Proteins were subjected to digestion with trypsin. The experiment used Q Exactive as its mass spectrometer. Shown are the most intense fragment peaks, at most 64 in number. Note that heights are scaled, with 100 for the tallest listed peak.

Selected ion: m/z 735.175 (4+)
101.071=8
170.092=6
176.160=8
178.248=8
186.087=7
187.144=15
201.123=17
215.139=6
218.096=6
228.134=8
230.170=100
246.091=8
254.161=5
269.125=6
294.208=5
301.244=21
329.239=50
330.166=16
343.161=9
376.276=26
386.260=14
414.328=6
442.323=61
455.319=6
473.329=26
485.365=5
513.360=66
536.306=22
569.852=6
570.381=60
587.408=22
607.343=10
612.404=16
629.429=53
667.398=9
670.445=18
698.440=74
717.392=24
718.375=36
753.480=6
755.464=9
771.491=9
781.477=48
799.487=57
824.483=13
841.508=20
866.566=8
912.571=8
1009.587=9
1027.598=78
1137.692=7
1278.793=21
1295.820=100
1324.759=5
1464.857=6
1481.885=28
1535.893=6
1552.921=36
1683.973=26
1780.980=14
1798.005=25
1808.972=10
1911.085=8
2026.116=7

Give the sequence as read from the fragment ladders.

The 4+ precursor at m/z 735.175 corresponds to a neutral mass of 2936.671 Da.

y series, reading in from the C-terminus, initial value water plus a proton (19.018):
y1 376.276: +357.258 = K(+229.16)
y2 473.329: +97.053 = P
y3 629.429: +156.100 = R
y5 841.508: +212.079 = a gap, perhaps D + P
y7 1295.820: +454.312 = a gap, perhaps K(+229.16) + P
y 1481.885: +186.065 = a gap, perhaps W, or A + D, or E + G
y 1552.921: +71.036 = A
y 1683.973: +131.052 = M
y 1798.005: +114.032 = N
y 1911.085: +113.080 = L/I
y 2026.116: +115.031 = D
Difference between MH+ and the last y ion: 911.56 = a gap of unknown composition

The b-ion series, read from the N-terminus, with a start of 1.007 (one proton):
b1 329.239: +328.232 = V with the terminal +229.16
b2 442.323: +113.084 = L/I
b3 513.360: +71.037 = A
b4 570.381: +57.021 = G
b5 698.440: +128.059 = Q
b6 799.487: +101.047 = T
b7 912.571: +113.084 = L/I
b8 1027.598: +115.027 = D

These singly charged ions give only part of the sequence: (+229.16)-VLAGQTLDLNMA(186.065 Da)(454.312 Da)(212.079 Da)RPK(+229.16). Each L may be isoleucine.

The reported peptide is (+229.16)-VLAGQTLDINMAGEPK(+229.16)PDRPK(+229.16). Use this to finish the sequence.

186.065 = GE (calculated 186.064)
454.312 = PK(+229.16) (calculated 454.311)
212.079 = PD (calculated 212.080)
Calculated mass 2936.673 Da; observed 2936.671 Da.

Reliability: 0.99
Fragment annotation:
immonium Q 101.071
internal GQ 186.087
internal TL-CO 187.144
internal TL 215.139
internal NM-CO 218.096
internal IN 228.134
intact tag 230.170
internal NM 246.091
internal RP 254.161
a1 301.244
b1 329.239
internal TLD 330.166
internal DIN 343.161
y1 376.276
a2 414.328
b2 442.323
y2-H2O 455.319
y2 473.329
a3 485.365
b3 513.360
b4 570.381
y3-NH3 612.404
y3 629.429
internal PK(+229.16)PD 667.398
a5 670.445
b5 698.440
a6 771.491
b6-H2O 781.477
b6 799.487
y5-NH3 824.483
y5 841.508
b7 912.571
b8-H2O 1009.587
b8 1027.598
y7-NH3 1278.793
y7 1295.820
y9-NH3 1464.857
y9 1481.885
y10-NH3 1535.893
y10 1552.921
y11 1683.973
y12-NH3 1780.980
y12 1798.005
y13 1911.085
y14 2026.116